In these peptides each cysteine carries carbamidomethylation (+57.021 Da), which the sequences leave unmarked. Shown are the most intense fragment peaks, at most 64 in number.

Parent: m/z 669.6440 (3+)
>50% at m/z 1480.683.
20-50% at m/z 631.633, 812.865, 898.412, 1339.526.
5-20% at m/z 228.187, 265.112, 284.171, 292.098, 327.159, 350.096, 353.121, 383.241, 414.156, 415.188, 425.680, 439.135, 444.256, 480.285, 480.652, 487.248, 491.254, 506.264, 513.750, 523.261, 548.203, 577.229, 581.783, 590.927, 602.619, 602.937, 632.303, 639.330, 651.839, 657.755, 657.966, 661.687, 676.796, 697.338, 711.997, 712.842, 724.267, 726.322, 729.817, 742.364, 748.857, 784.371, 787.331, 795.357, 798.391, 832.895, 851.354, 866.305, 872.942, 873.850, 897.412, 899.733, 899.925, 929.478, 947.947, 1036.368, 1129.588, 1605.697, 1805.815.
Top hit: NPDSLGNEHNSFSQPVHK
Reliability: fairly high, 90%
Mods: none
Formula: C85H127N27O30
Explained intensity: 30%
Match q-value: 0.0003
Protein: Crystallin beta-gamma domain containing 1 (Crybg1, A0A0G2JG52)
Taxon: Mus musculus
Precursor neutral mass: 2005.910 Da
Ions assigned: {"1480.683": "y13", "898.412": "y16^2+", "631.633": "y17^3+", "812.865": "b15^2+", "480.285": "y4", "929.478": "y8", "581.783": "y10-18^2+", "513.750": "y9-17^2+", "284.171": "y2", "383.241": "y3", "414.156": "b4"}

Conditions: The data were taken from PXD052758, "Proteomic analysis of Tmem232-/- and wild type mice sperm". Organism(s): Mus musculus. Sample conditions: material: sperm from caudal epididymis; time: 8 weeks old; multiplexed genotypes: Tmem232 knockout and wild type. Proteins were subjected to digestion with trypsin. Note that the instrument was timsTOF Pro. Fragment m/z values are singly charged equivalents where a charge could be assigned, and as recorded otherwise.